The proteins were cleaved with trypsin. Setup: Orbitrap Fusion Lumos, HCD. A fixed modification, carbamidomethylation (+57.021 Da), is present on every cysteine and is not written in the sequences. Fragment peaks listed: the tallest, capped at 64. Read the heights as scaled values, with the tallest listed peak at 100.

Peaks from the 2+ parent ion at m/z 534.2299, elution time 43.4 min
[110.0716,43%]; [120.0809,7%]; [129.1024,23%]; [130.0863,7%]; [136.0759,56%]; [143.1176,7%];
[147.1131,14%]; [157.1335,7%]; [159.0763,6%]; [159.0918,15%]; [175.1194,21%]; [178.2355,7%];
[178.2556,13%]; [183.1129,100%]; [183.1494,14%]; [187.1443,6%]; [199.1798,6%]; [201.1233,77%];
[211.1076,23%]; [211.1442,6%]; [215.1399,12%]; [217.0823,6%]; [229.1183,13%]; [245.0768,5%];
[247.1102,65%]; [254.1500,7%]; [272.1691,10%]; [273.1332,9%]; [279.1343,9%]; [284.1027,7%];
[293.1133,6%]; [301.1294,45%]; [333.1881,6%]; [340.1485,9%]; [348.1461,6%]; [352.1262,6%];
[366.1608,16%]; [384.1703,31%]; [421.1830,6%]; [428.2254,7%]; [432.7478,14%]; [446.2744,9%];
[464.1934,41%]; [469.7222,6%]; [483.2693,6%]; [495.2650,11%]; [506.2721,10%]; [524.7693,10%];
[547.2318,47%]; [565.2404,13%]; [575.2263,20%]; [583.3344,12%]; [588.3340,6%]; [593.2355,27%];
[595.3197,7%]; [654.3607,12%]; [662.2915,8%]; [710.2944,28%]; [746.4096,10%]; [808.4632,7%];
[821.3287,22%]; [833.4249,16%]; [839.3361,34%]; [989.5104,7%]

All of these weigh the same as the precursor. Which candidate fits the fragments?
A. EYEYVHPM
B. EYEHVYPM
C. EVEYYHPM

C, sequence EVEYYHPM. How many b and y ions match? 3 for A, 2 for B and 6 for C.

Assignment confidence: firm
Assigned peaks: y2 +PM (247.11), y3 +H (384.17), y4 +Y (547.23), y5 +Y (710.29), y6 +E (839.34), b2 +EV (229.12), y3-H2O (366.16), y6-H2O (821.33), b2-H2O (211.11), b3-H2O (340.15), a2 (201.12), internal YYH (464.19), internal EYYH (593.24), imm. H (110.07), imm. Y (136.08)